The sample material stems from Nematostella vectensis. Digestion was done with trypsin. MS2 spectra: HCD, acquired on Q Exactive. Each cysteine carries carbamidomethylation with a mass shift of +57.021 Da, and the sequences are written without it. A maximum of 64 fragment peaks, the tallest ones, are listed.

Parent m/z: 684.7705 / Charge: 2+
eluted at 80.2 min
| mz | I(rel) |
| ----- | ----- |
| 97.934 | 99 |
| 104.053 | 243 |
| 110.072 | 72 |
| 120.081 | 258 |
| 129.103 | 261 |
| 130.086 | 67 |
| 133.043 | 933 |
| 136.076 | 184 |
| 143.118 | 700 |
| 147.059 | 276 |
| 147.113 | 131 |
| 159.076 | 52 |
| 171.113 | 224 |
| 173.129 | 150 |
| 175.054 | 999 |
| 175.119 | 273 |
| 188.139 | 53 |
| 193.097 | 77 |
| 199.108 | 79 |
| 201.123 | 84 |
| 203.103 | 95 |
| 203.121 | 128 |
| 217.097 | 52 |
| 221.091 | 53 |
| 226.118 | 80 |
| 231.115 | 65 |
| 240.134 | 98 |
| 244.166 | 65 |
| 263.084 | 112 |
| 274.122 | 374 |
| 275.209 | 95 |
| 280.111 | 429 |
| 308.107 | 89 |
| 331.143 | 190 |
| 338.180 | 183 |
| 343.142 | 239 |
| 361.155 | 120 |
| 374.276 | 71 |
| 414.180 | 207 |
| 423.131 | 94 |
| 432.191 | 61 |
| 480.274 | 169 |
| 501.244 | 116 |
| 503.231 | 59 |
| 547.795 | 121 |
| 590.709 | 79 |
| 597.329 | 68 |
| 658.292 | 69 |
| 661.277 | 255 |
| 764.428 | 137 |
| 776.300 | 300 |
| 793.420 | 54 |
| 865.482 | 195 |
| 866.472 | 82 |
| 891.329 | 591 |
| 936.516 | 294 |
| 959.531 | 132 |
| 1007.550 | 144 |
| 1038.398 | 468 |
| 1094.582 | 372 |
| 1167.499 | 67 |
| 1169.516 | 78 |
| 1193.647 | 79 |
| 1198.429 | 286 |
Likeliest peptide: GICFDDCYYR
Confidence: almost certain, 99%
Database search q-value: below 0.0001
Source protein: Trifunctional purine biosynthetic protein adenosine-3 (NEMVEDRAFT_v1g114087, A7SD96)
Residues: 414-423
Protein's organism: Nematostella vectensis
Measured neutral mass: 1367.526 Da
Residues the ladder does not order: G1-I2
Fragment assignments: 175.12: y1; 338.18: y2; 501.24: y3; 661.28: y4; 776.30: y5; 891.33: y6; 1038.40: y7; 1198.43: y8; 171.11: b2; 331.14: b3; 590.71: y8-H2O 2+; 143.12: a2; 423.13: internal CFD; 120.08: imm(F); 133.04: imm(C(cam)); 136.08: imm(Y)